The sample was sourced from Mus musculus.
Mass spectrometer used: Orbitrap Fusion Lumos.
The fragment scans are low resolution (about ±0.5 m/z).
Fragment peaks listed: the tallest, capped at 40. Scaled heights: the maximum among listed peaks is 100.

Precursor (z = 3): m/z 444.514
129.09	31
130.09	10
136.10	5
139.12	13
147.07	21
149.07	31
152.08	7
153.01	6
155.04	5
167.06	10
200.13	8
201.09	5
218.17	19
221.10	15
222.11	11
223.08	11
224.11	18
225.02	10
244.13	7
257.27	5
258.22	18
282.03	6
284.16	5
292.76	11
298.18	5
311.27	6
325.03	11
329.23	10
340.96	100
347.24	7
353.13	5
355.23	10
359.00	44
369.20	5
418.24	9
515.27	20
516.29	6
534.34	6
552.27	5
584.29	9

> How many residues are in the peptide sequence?
Length: 12 residues.

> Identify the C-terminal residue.
Residue: lysine (K).

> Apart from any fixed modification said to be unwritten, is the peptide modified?
Yes. The peptide carries the following: phosphorylation on S1 and phosphorylation on S7.

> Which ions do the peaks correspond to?
147.07 is y1 +K, 218.17 is y2 +A, 347.24 is y3 +E, 418.24 is y4 +A, 515.27 is y5 +P, 258.22 is y5²⁺, 129.09 is y1-H2O, 200.13 is y2-H2O, 329.23 is y3-H2O, 292.76 is y6-H3PO4²⁺, 167.06 is b2-H3PO4, 224.11 is b3-H3PO4, 353.13 is b4-H3PO4, 552.27 is b6-H3PO4, 584.29 is y6-H3PO4 or b11-H2O²⁺, 516.29 is y5 13C

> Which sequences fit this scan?
S[Phospho]PGEAKS[Phospho]PAEAK (0.99)

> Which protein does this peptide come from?
Neurofilament heavy polypeptide (Nefh, P19246), residues 529 to 540.